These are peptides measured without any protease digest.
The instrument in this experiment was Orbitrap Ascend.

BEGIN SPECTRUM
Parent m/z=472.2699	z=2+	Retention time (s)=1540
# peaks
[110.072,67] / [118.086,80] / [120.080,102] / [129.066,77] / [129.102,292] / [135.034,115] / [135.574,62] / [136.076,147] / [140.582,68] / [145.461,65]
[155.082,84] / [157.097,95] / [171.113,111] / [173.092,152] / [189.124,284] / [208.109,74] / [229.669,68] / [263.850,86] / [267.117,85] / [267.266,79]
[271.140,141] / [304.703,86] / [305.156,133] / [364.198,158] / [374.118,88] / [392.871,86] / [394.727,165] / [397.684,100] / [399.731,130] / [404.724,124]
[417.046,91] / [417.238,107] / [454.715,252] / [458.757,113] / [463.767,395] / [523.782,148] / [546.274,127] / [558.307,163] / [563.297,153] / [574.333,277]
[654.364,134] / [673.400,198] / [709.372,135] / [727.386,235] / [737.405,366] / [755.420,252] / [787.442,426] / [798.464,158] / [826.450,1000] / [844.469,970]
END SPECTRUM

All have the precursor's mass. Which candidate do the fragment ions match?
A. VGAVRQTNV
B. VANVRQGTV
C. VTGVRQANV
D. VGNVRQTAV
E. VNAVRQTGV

Candidate D.

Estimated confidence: 99%
Fragment assignments: 118.086 y1; 129.102 a2; 155.082 int. TA-H2O; 157.097 b2; 171.113 y2-H2O; 173.092 int. TA; 189.124 y2; 271.140 b3; 404.724 b8-H2O(2+); 574.333 y5; 654.364 b6; 673.400 y6; 737.405 b7-H2O; 755.420 b7; 787.442 y7; 798.464 a8; 826.450 b8; 844.469 y8